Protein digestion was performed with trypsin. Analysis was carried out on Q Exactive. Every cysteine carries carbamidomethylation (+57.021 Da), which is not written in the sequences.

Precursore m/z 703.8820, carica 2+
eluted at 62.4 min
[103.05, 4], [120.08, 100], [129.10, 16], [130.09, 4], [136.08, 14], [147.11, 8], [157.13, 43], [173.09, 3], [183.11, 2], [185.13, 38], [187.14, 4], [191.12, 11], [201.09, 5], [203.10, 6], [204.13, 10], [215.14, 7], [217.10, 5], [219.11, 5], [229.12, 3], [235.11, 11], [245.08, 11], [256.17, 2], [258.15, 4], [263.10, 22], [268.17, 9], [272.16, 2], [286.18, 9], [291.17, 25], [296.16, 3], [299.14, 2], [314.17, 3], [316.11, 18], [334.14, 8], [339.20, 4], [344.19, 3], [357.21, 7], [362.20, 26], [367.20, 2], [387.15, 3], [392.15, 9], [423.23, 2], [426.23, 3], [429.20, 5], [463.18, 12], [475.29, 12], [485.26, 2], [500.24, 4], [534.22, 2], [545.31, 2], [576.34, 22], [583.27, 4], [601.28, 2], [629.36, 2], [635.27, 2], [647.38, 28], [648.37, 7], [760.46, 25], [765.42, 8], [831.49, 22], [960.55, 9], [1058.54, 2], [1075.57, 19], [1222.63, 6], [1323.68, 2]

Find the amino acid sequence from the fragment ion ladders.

Converting the precursor at m/z 703.8820 (2+) to neutral mass gives 1405.749 Da.

y-ion ladder, read starting at the C-terminus, from H2O plus a proton (19.018):
y1 147.11: +128.09 = K
y2 204.13: +57.02 = G
y3 291.17: +87.04 = S
y4 362.20: +71.03 = A
y5 475.29: +113.09 = L/I
y6 576.34: +101.05 = T
y7 647.38: +71.04 = A
y8 760.46: +113.08 = L/I
y9 831.49: +71.03 = A
y10 960.55: +129.06 = E
y11 1075.57: +115.02 = D
y12 1222.63: +147.06 = F
Interval from the last y ion to the full peptide (MH+): 184.13 = a gap that could be A + L/I

These singly charged ions give only part of the sequence: [184.13]FDEALATLASGK. Leu and Ile weigh the same, so both are written L.

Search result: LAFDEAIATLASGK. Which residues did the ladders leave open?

184.13: LA, 184.121 by calculation
The peptide's calculated mass is 1405.745 Da.

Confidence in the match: 0.99
Ion assignments: {"120.08": "immonium F", "129.10": "y_1-H2O", "130.09": "y_1-NH3", "147.11": "y_1", "157.13": "a_2", "173.09": "int AT", "185.13": "b_2", "187.14": "int TL-CO", "191.12": "int AF-CO", "201.09": "int EA", "204.13": "y_2", "215.14": "int TL", "219.11": "int AF", "235.11": "int FD-CO", "245.08": "int DE", "256.17": "int AIA", "263.10": "int FD", "268.17": "int IAT-H2O", "272.16": "int LAS", "286.18": "int IAT", "291.17": "y_3", "296.16": "int EAI-H2O", "314.17": "int EAI", "316.11": "int DEA", "334.14": "int AFD", "344.19": "y_4-H2O", "357.21": "int AIAT", "362.20": "y_4", "392.15": "int FDE", "429.20": "int DEAI", "463.18": "int AFDE", "475.29": "y_5", "576.34": "y_6", "629.36": "y_7-H2O", "647.38": "y_7", "760.46": "y_8", "831.49": "y_9", "960.55": "y_10", "1058.54": "y_11-NH3", "1075.57": "y_11", "1222.63": "y_12"}